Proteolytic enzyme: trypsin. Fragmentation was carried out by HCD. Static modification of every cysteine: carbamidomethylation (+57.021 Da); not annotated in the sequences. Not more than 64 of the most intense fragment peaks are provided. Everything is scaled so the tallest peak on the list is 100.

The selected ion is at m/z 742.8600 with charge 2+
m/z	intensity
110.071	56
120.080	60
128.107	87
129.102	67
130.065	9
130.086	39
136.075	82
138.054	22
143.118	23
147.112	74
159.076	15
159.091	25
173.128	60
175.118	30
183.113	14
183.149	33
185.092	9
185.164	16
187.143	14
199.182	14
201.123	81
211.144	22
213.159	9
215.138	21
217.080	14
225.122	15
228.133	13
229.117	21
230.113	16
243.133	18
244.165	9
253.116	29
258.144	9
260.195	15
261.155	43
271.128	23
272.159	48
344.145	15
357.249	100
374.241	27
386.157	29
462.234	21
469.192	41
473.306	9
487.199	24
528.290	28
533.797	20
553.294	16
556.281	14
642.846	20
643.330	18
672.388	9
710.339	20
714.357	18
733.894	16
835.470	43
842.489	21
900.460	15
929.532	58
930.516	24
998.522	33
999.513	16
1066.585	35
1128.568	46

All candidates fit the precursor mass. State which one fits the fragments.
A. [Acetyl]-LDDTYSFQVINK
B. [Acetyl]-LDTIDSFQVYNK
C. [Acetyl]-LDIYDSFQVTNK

Option A.

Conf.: probable
Labelled peaks: 128.107 = a1, 136.075 = imm(Y), 147.112 = y1, 129.102 = y1-18, 120.080 = imm(F), 835.470 = y7, 261.155 = y2, 469.192 = b4-18, 130.086 = y1-17, 998.522 = y8, 386.157 = b3, 253.116 = b2-18, 374.241 = y3, 487.199 = b4, 271.128 = b2, 462.234 = int(SFQV), 243.133 = a2, 473.306 = y4